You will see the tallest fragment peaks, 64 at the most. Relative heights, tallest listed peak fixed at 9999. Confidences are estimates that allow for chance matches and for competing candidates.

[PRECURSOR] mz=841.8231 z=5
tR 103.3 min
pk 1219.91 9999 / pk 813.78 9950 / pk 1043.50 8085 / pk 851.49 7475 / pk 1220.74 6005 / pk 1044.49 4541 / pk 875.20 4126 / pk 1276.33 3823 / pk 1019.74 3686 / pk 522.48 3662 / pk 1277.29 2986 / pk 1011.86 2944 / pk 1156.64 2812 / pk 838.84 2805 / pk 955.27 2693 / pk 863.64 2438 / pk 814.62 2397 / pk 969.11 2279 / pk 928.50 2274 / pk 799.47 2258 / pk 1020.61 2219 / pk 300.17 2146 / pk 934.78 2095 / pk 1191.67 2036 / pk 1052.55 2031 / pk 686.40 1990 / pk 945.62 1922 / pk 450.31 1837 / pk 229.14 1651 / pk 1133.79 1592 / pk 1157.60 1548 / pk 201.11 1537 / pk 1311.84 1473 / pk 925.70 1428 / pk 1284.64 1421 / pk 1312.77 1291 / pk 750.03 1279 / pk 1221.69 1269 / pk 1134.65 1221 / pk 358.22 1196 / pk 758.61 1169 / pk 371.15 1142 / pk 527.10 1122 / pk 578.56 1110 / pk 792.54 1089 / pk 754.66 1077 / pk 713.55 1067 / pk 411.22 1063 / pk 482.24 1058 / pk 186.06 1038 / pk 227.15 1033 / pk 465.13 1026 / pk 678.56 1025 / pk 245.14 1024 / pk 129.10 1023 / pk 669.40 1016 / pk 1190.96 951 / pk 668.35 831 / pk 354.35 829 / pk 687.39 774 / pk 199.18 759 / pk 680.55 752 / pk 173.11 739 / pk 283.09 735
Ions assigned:
450.31  y3
283.09  y4^2+
1052.55  y8
955.27  y16^2+
1019.74  y17^2+
1133.79  y19^2+
1219.91  y21^2+
1276.33  y22^2+
851.49  y22^3+
1311.84  y23^2+
875.20  y23^3+
201.11  b2
686.40  b6
799.47  b7
928.50  b8
1043.50  b9
522.48  b9^2+
1156.64  b10
1284.64  b11
678.56  b12^2+
792.54  b14^2+
668.35  b6-H2O
173.11  a2
669.40  b6-NH3 or b12-H2O^2+
813.78  y21^3+ or y13^2+
687.39  b6 isotope
1044.49  b9 isotope
1157.60  b10 isotope
Proposed sequence: EARESLLEDIQANNALGDEVEAIVKDVCKPNEFDKFR (very strong, 99%)
PTMs: none | Molecular formula: C181H290N50O63S | Matched intensity: 59% | Backbone bonds with an ion: 17 of 36 | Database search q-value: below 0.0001 | Taxon: Mus musculus

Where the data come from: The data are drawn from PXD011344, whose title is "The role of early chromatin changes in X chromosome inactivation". Organism: Mus musculus. The sample: strain: TX1072 female embryonic stem cell line or derived clone; material: embryonic stem cell nuclear extract; extract: anti-FLAG immunoprecipitation, on-bead digest. Proteolytic enzyme: trypsin. Which instrument and fragmentation? Orbitrap Fusion and HCD. Fragments were measured at unit resolution, so match them within 0.5 m/z.